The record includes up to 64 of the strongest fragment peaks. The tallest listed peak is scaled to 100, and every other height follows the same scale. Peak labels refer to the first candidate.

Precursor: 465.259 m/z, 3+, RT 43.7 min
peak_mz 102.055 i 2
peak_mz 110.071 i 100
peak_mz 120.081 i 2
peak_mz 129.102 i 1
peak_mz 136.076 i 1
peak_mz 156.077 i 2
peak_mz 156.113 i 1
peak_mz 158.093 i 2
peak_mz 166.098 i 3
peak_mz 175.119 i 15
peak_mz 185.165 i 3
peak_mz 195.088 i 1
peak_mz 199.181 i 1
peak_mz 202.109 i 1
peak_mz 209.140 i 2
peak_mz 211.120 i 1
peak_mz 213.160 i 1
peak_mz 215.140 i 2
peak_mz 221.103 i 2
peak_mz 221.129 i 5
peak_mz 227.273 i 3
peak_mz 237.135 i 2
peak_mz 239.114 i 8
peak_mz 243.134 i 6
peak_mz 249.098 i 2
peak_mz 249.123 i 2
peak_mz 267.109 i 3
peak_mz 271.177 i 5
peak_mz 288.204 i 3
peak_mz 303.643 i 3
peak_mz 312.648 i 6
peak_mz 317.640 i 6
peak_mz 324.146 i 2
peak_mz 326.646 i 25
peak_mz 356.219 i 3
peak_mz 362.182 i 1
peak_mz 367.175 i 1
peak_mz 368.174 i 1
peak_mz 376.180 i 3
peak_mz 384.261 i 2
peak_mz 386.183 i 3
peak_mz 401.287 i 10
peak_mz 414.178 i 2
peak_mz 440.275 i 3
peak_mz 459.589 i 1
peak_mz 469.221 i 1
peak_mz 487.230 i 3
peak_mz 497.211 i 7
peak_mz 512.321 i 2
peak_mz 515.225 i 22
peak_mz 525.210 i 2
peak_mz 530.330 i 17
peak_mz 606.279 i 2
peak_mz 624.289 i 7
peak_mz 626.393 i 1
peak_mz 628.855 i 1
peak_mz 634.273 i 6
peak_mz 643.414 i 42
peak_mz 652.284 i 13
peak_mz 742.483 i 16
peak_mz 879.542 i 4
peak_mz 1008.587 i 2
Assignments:
mz,ion
175.119,y1 +R
288.204,y2 +L
401.287,y3 +L
530.330,y4 +E
643.414,y5 +L
742.483,y6 +V
879.542,y7 +H
440.275,y7 2+
1008.587,y8 +E
628.855,y10 2+ +TF
239.114,b2 +HT
386.183,b3 +F
515.225,b4 +E
652.284,b5 +H
326.646,b5 2+
376.180,b6 2+ +V
158.093,y1-NH3
271.177,y2-NH3
384.261,y3-NH3
512.321,y4-H2O
626.393,y5-NH3
221.103,b2-H2O
368.174,b3-H2O
497.211,b4-H2O
634.273,b5-H2O
317.640,b5-H2O 2+
367.175,b6-H2O 2+
211.120,a2
487.230,a4
624.289,a5
185.165,internal-VL-CO
209.140,internal-HV-CO
213.160,internal-VL
215.140,internal-LE-CO
221.129,internal-TF-CO
237.135,internal-HV
243.134,internal-LE
249.098,internal-EH-H2O
249.123,internal-TF
267.109,internal-EH
356.219,internal-LEL
414.178,internal-FEH
102.055,immonium E
110.071,immonium H
120.081,immonium F
Ranking: {"HTFEHVLELLR": "almost certain"}
Mods: none
Elemental formula: C64H100N18O17
Monoisotopic mass: 1392.7514 Da
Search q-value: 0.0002
Specificity: one end was not made by the enzyme
Residues the ladder does not order: none

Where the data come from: Protease used: trypsin. Dissociation method: HCD.